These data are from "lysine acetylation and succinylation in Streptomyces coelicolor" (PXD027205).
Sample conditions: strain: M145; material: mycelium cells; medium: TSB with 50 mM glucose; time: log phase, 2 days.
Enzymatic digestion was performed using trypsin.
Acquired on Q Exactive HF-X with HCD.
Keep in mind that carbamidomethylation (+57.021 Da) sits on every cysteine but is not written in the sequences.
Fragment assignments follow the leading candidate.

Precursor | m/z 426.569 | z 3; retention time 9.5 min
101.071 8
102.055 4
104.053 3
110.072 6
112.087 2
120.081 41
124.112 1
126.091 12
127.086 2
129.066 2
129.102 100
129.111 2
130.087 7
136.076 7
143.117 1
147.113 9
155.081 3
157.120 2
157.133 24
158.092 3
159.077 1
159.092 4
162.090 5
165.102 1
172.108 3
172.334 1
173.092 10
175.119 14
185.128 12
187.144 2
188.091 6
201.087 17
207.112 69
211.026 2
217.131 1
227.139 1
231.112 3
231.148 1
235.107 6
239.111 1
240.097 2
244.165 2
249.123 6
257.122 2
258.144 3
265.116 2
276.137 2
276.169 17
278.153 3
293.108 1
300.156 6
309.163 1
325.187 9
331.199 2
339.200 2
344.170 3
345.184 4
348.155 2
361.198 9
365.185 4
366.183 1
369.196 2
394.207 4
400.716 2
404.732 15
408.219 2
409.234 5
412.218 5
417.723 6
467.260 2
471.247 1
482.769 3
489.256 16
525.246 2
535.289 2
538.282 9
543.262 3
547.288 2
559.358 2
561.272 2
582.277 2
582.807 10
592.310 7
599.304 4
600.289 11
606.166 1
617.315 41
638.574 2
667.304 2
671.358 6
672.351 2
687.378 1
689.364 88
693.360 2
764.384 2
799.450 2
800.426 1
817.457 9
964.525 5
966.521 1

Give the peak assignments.
147.113 [y1 +K]; 278.153 [y2 +M]; 365.185 [y3 +S]; 535.289 [y4 +K(ac)]; 592.310 [y5 +G]; 689.364 [y6 +P]; 345.184 [y6(2+)]; 817.457 [y7 +K]; 409.234 [y7(2+)]; 964.525 [y8 +F]; 482.769 [y8(2+)]; 547.288 [y9(2+) +E]; 582.807 [y10(2+) +A]; 185.128 [b2 +IA]; 129.102 [y1-H2O]; 130.087 [y1-NH3]; 348.155 [y3-NH3]; 671.358 [y6-H2O]; 799.450 [y7-H2O]; 800.426 [y7-NH3]; 400.716 [y7-NH3(2+)]; 538.282 [y9-H2O(2+)]; 157.133 [a2]; 325.187 [internal PGK(ac)]; 412.218 [internal PGK(ac)S]; 543.262 [internal PGK(ac)SM]; 102.055 [imm(E)]; 104.053 [imm(M)]; 120.081 [imm(F)]; 126.091 [imm(K(ac)-NH3)]; 143.117 [imm(K(ac))]

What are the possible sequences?
IAEFKPGK(ac)SMK (prob. 0.99)

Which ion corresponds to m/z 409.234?
m/z 409.234 is assigned as y7(2+), that is, the last 7 residues (KPGKSMK), charge 2+.

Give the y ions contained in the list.
y1, y2, y3, y4, y5, y6, y7, y8, y9 and y10.

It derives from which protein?
BldKB, putative ABC transport system lipoprotein (bldKB, Q93IU2), residues 261 to 271.